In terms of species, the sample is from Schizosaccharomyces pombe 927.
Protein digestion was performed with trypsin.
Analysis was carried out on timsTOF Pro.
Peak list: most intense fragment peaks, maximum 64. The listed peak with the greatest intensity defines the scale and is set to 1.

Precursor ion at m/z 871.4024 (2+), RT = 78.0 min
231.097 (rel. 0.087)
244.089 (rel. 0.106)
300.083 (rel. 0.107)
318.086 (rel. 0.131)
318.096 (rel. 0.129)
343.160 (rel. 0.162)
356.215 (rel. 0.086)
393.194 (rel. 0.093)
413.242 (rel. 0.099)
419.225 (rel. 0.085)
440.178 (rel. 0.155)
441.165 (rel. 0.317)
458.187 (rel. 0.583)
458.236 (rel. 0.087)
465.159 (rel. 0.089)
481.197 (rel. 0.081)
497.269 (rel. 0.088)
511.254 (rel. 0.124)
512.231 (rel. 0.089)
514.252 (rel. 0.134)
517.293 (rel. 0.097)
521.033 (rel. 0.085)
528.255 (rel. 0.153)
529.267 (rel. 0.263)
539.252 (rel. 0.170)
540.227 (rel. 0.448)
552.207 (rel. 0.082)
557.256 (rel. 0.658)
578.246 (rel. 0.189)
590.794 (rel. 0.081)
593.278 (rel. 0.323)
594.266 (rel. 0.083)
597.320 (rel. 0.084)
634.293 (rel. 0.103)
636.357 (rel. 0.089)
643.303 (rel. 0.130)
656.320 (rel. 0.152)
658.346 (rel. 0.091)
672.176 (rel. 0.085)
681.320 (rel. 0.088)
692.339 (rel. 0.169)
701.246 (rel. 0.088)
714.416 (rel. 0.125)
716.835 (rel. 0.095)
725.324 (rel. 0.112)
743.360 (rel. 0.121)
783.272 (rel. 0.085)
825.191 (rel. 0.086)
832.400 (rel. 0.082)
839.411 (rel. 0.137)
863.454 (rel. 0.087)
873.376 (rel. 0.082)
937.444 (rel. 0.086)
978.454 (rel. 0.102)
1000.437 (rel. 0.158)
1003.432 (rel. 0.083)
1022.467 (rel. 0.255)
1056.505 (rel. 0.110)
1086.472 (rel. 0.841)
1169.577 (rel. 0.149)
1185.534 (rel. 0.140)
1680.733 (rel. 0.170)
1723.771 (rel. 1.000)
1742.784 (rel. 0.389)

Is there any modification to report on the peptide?
Yes. The peptide carries the following: carbamidomethylation on C8 and oxidation on M13.

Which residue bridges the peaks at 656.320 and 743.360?
A difference of 87.040 is observed; it matches serine (S), residue mass 87.032.

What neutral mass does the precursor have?
It is 1740.790 Da, since (m/z − 1.00728) × 2 gives that value.

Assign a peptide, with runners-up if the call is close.
#1 QDVDVVSC[+57.0215]FVEAM[+15.9949]AR	0.99

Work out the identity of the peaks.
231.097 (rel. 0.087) none
244.089 (rel. 0.106) b2
300.083 (rel. 0.107) none
318.086 (rel. 0.131) none
318.096 (rel. 0.129) none
343.160 (rel. 0.162) b3
356.215 (rel. 0.086) none
393.194 (rel. 0.093) y3
413.242 (rel. 0.099) internal VDVV
419.225 (rel. 0.085) none
440.178 (rel. 0.155) b4-H2O
441.165 (rel. 0.317) b4-NH3
458.187 (rel. 0.583) b4
458.236 (rel. 0.087) none
465.159 (rel. 0.089) none
481.197 (rel. 0.081) none
497.269 (rel. 0.088) none
511.254 (rel. 0.124) none
512.231 (rel. 0.089) none
514.252 (rel. 0.134) none
517.293 (rel. 0.097) none
521.033 (rel. 0.085) none
528.255 (rel. 0.153) none
529.267 (rel. 0.263) none
539.252 (rel. 0.170) b5-H2O
540.227 (rel. 0.448) b5-NH3
552.207 (rel. 0.082) none
557.256 (rel. 0.658) b5
578.246 (rel. 0.189) none
590.794 (rel. 0.081) none
593.278 (rel. 0.323) y5
594.266 (rel. 0.083) none
597.320 (rel. 0.084) none
634.293 (rel. 0.103) y11-NH3^2
636.357 (rel. 0.089) none
643.303 (rel. 0.130) none
656.320 (rel. 0.152) b6
658.346 (rel. 0.091) none
672.176 (rel. 0.085) none
681.320 (rel. 0.088) none
692.339 (rel. 0.169) y6
701.246 (rel. 0.088) none
714.416 (rel. 0.125) none
716.835 (rel. 0.095) none
725.324 (rel. 0.112) none
743.360 (rel. 0.121) b7
783.272 (rel. 0.085) none
825.191 (rel. 0.086) none
832.400 (rel. 0.082) none
839.411 (rel. 0.137) y7
863.454 (rel. 0.087) none
873.376 (rel. 0.082) none
937.444 (rel. 0.086) none
978.454 (rel. 0.102) none
1000.437 (rel. 0.158) none
1003.432 (rel. 0.083) none
1022.467 (rel. 0.255) y9-CH4SO
1056.505 (rel. 0.110) none
1086.472 (rel. 0.841) y9
1169.577 (rel. 0.149) none
1185.534 (rel. 0.140) y10
1680.733 (rel. 0.170) none
1723.771 (rel. 1.000) none
1742.784 (rel. 0.389) none

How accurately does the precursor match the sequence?
The error is +5.2 ppm relative to the theoretical m/z of 871.3978.

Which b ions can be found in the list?
b2, b3, b4, b5, b6 and b7.